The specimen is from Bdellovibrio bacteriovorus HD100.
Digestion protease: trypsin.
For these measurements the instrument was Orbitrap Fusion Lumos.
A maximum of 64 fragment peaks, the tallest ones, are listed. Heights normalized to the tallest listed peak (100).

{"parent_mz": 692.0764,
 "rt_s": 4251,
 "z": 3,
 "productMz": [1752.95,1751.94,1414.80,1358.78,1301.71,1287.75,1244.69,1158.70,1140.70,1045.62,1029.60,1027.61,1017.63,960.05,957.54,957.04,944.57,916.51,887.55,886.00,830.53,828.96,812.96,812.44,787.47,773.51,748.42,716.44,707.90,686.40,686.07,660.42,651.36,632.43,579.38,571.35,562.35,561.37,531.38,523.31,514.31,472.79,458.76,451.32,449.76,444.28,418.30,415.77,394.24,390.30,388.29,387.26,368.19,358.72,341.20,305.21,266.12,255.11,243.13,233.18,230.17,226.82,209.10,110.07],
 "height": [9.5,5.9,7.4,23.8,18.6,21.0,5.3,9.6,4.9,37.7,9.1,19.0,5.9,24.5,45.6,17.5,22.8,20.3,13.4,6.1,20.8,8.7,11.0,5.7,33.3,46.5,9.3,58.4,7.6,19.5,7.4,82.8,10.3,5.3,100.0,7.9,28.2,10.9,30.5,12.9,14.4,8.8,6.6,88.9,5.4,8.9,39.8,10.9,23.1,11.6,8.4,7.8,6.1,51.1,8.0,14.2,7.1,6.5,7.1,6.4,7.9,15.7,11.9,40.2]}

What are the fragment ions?
Imm-H at 110.07; int(AH) at 209.10; int(LE) at 243.13; int(HQ) at 266.12; whole tag at 305.21; y3^2 at 358.72; a1 at 390.30; y4^2 at 394.24; b1 at 418.30; y5-18^2 at 449.76; y1 at 451.32; y5^2 at 458.76; b2 at 531.38; y2-18 at 561.37; y2-17 at 562.35; y2 at 579.38; a3 at 632.43; y10^2 at 651.36; b3 at 660.42; precursor-18^3 at 686.07; precursor-17^3 at 686.40; y11^2 at 707.90; y3 at 716.44; b12^2 at 748.42; b4 at 773.51; y4 at 787.47; y13^2 at 828.96; b5 at 830.53; b6 at 887.55; y5 at 916.51; b7 at 944.57; a8 at 1017.63; b8-18 at 1027.61; y6 at 1029.60; b8 at 1045.62; b9-18 at 1140.70; b9 at 1158.70; y9 at 1244.69; b10 at 1287.75; y10 at 1301.71; b11 at 1358.78; y11 at 1414.80

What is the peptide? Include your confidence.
{"[TMTpro]-LLEIGGGTLEAHQK[TMTpro]": "95%"}